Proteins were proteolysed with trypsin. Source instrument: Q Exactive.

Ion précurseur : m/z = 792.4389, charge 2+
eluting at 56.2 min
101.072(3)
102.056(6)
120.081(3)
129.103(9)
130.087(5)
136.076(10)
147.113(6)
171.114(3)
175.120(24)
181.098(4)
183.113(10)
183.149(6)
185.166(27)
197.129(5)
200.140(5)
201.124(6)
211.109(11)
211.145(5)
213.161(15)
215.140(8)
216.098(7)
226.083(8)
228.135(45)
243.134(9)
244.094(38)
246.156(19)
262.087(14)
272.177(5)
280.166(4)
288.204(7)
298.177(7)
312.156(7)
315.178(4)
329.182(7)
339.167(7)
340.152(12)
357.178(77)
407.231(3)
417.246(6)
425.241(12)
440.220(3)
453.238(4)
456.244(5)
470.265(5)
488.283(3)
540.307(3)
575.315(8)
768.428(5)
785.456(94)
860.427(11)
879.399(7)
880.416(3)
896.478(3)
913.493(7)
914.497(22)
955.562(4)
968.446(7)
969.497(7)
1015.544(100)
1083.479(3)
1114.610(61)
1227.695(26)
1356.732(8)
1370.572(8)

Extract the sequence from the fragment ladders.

The 2+ precursor ion, m/z 792.4389, has neutral mass 1582.863 Da.

y-ion series, C-terminus onward, starting at 19.018 (water plus a proton):
y1 175.120: +156.102 = R
y2 246.156: +71.036 = A
y4 488.283: +242.127 = maybe E + L/I, or K + N; order not shown
y5 575.315: +87.032 = S
y7 785.456: +210.141 = maybe L/I + P; order not shown
y8 914.497: +129.041 = E
y9 1015.544: +101.047 = T
y10 1114.610: +99.066 = V
y11 1227.695: +113.085 = L/I
y12 1356.732: +129.037 = E
How far from the last y ion to MH+? 227.14 = maybe A + R, or L/I + N, or Q + V; order not shown

b series, N-terminal end first, starting from the mass of a proton (1.007):
b2 228.135: +227.128 = maybe A + R, or L/I + N, or Q + V; order not shown
b3 357.178: +129.043 = E
b4 470.265: +113.087 = L/I
b 896.478: +426.213 = a gap that this step does not resolve

Joining the ladders at b 896.478 and y 785.456: 97.06 = P
Joining the ladders at b 896.478 and y 575.315: 113.08 = L/I

Combined: [227.128 Da]ELVTEPLS[242.127 Da]AR. These steps give only the mass of each gap. Mass does not tell L from I, so L stands for either.

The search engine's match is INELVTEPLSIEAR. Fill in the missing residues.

IN weighs 227.127, for the gap of 227.128.
IE weighs 242.127, for the gap of 242.127.
Total: 1582.857 Da calculated, 1582.863 Da from the precursor.

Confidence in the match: high
Peak annotations:
mz,ion
102.06,immonium E
175.12,y1
183.11,internal VT-18
183.15,internal PL-28
185.17,internal LV-28
200.14,a2
201.12,internal VT
211.11,b2-17
211.15,internal PL
213.16,internal LV
215.14,internal EL-28
216.10,internal NE-28
226.08,internal NE-18
228.14,b2
243.13,internal EL
244.09,internal NE
246.16,y2
280.17,internal PLS-18
298.18,internal PLS
329.18,a3
339.17,b3-18
340.15,b3-17
357.18,b3
453.24,b4-17
456.24,internal NELV
470.27,b4
488.28,y4
540.31,internal PLSIE
575.32,y5
768.43,y7-17
785.46,y7
896.48,b8
914.50,y8
1015.54,y9
1114.61,y10
1227.70,y11
1356.73,y12